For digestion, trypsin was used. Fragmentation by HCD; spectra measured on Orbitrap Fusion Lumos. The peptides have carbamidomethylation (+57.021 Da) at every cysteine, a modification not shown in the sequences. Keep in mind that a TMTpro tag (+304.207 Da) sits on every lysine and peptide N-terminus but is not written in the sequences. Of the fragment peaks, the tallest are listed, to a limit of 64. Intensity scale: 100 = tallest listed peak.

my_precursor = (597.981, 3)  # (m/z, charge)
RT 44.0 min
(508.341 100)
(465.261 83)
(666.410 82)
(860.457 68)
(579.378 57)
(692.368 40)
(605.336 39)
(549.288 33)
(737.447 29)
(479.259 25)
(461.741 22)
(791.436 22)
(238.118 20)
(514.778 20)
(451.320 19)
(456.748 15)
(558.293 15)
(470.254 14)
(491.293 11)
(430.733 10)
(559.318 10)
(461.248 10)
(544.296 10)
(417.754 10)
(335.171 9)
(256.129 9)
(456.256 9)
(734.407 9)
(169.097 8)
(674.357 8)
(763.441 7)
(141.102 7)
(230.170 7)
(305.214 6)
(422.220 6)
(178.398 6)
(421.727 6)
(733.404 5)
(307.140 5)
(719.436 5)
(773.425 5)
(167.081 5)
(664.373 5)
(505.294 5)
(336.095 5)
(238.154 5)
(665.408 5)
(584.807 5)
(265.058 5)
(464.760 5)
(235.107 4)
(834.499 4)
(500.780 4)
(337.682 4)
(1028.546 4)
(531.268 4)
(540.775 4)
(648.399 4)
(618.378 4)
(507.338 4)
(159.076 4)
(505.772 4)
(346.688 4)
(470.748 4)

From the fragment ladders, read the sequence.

A neutral mass of 1790.921 Da follows from the precursor at m/z 597.981 with charge 3+.

y ions: C-terminus first, starting mass water plus a proton (19.018):
y1 451.320: +432.302 = K(+304.21)
y2 508.341: +57.021 = G
y3 579.378: +71.037 = A
y4 666.410: +87.032 = S
y5 737.447: +71.037 = A
y6 834.499: +97.052 = P
Beyond the last y ion, up to the whole peptide (MH+): 957.43 = a gap that this step does not resolve

b series, reading in from the N-terminus, initial value a proton (1.007):
b1 491.293: +490.286 = W with the terminal +304.21
b2 605.336: +114.043 = N
b3 692.368: +87.032 = S
b4 791.436: +99.068 = V

Between the cleavages of b 791.436 and y 834.499, by the precursor mass: 167.00 = S(+79.97)

This spectrum was matched to WNSVS(ph)PASAGK, which has a computed mass of 1790.921 Da.

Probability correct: 99%
Assigned peaks: 451.320 y1+, 508.341 y2+, 579.378 y3+, 666.410 y4+, 737.447 y5+, 834.499 y6+, 417.754 y6++, 491.293 b1+, 605.336 b2+, 692.368 b3+, 791.436 b4+, 648.399 y4-H2O+, 719.436 y5-H2O+, 674.357 b3-H2O+, 773.425 b4-H2O+, 860.457 b5-H3PO4+, 1028.546 b7-H3PO4+, 664.373 a3+, 763.441 a4+, 141.102 internal PA-CO, 159.076 internal AS, 169.097 internal PA, 238.118 internal PAS-H2O, 256.129 internal PAS, 265.058 internal S(ph)P, 336.095 internal S(ph)PA, 305.214 intact tag